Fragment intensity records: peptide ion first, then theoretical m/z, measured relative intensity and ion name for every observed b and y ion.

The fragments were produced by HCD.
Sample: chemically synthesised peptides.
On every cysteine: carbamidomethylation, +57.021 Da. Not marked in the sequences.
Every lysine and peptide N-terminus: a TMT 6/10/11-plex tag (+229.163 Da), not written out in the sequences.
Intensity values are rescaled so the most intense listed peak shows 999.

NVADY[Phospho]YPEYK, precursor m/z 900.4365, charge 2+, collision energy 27
344.21 430 b1
376.28 529 y1
443.28 769 b2
514.32 380 b3
539.34 739 y2
629.35 999 b4
765.43 689 y4
872.38 290 b5
928.50 240 y5
1035.44 430 b6
1171.53 460 y6
1261.53 310 b8
1286.55 150 y7
1357.59 300 y8
1424.60 110 b9
1456.66 100 y9

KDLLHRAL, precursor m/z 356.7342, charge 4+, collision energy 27
248.65 140 y4++
294.22 30 b1++
305.20 40 y5++
351.73 999 b2++
355.90 20 b5+++
359.24 110 y3
361.74 40 y6++
407.93 40 b6+++
408.27 589 b3++
431.61 10 b7+++
464.82 140 b4++
496.30 310 y4
533.34 10 b5++
609.38 30 y5

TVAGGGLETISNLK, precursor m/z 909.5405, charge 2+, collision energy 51
331.22 999 b1
376.28 210 y1
430.29 430 b2
489.36 60 y2
501.32 230 b3
558.34 160 b4
603.40 20 y3
615.37 200 b5
672.39 390 b6
690.43 40 y4
785.47 110 b7
914.51 90 b8
1015.56 20 b9

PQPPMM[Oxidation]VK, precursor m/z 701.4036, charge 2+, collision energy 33
327.22 20 b1
376.28 210 y1
425.74 20 y5++
455.28 999 b2
474.27 150 y6++
475.34 70 y2
552.33 40 b3
622.38 20 y3
753.42 10 y4
780.43 40 b5
850.47 40 y5
927.46 20 b6
947.53 190 y6
1026.53 10 b7

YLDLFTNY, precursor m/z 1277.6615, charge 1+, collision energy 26
393.23 170 b1
397.17 10 y3
506.32 210 b2
621.34 899 b3
734.43 689 b4
881.50 999 b5
982.54 539 b6
1096.59 490 b7

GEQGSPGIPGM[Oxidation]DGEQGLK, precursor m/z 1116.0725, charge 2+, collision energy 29
376.28 209 y1
416.23 116 b2
489.36 46 y2
544.29 116 b3
546.38 139 y3
601.31 70 b4
638.82 23 y10++
674.44 116 y4
688.35 488 b5
772.40 23 y13++
842.42 256 b7
860.50 558 y6
955.50 999 b8
975.53 93 y7
1052.56 46 b9
1109.58 23 b10
1179.59 23 y9
1276.64 511 y10
1371.64 163 b12
1543.80 139 y13
1557.71 23 b14

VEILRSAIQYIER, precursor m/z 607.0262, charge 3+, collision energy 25
175.12 719 y1
329.24 60 b1
420.78 290 b5++
458.28 220 b2
464.29 90 b6++
499.81 60 b7++
556.36 70 b8++
568.31 50 y9++
571.37 130 b3
580.31 110 y4
620.38 240 b9++
681.40 350 y11++
701.92 390 b10++
708.37 190 y5
745.92 100 y12++
758.46 250 b11++
821.45 90 y6
822.98 999 b12++
892.49 100 y7
979.52 190 y8

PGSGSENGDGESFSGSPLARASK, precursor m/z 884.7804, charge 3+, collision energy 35
345.73 40 y4++
376.28 150 y1
384.24 70 b2
463.31 90 y2
471.28 130 b3
486.31 150 y7++
528.30 70 b4
529.83 50 y8++
534.34 150 y3
558.34 70 y9++
601.86 80 y10++
615.33 80 b5
675.39 60 y11++
690.45 30 y4
718.91 320 y12++
811.94 999 y14++
858.42 90 b7
869.45 80 y15++
897.96 80 y16++
915.44 70 b8
954.98 120 y17++
971.62 140 y7
1019.51 50 y18++
1030.46 699 b9
1063.02 30 y19++
1087.49 80 b10
1091.53 80 y20++
1115.67 80 y9
1135.05 50 y21++
1139.03 40 b22++
1163.56 40 y22++
1202.71 130 y10
1216.53 180 b11
1303.56 70 b12
1349.77 50 y11
1436.81 70 y12
1622.87 70 y14

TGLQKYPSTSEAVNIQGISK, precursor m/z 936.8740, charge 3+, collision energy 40
331.22 200 b1
376.28 749 y1
388.24 190 b2
463.31 889 y2
493.82 410 b5++
501.32 220 b3
575.36 549 b6++
576.39 180 y3
629.38 270 b4
633.41 829 y4
667.40 230 b8++
717.92 170 b9++
761.47 659 y5
825.96 999 b11++
861.48 779 b12++
874.56 210 y6
911.01 290 b13++
968.03 370 b14++
986.64 230 b5
988.60 330 y7
1024.58 60 b15++
1087.67 110 y8
1149.70 250 b6
1158.70 80 y9

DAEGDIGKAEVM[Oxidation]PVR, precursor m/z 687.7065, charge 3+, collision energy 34
175.12 999 y1
345.20 624 b1
371.24 312 y3
416.23 187 b2
545.28 312 b3
602.30 62 b4
616.36 62 y9++
617.34 125 y5
622.85 312 b8++
658.37 250 b9++
672.90 375 y10++
717.33 999 b5
722.89 562 b10++
758.92 749 y12++
772.42 312 b11++
845.94 62 b12++

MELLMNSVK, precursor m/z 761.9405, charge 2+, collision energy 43
361.21 310 b1
376.28 509 y1
475.34 140 y2
490.25 999 b2
562.38 180 y3
603.34 689 b3
676.42 200 y4
716.42 470 b4
807.46 180 y5
847.46 170 b5
920.54 80 y6
961.50 170 b6
1033.63 60 y7
1048.54 70 b7
1147.61 20 b8
1162.67 40 y8

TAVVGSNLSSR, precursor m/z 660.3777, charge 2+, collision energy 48
175.12 839 y1
262.15 190 y2
331.22 729 b1
349.18 130 y3
402.26 999 b2
462.27 90 y4
501.32 819 b3
576.31 40 y5
600.39 230 b4
657.41 180 b5
663.34 30 y6
720.36 70 y7
744.45 110 b6
819.43 60 y8
858.49 100 b7
918.50 30 y9
989.54 40 y10
1145.64 30 b10

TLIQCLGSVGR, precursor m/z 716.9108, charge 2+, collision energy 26
175.12 310 y1
232.14 150 y2
331.22 799 b1
418.24 100 y4
444.30 729 b2
475.26 240 y5
557.39 759 b3
588.35 130 y6
685.44 500 b4
845.48 310 b5
876.44 799 y8
958.56 320 b6
989.52 709 y9
1015.58 190 b7
1102.61 999 b8
1201.68 190 b9
1258.70 250 b10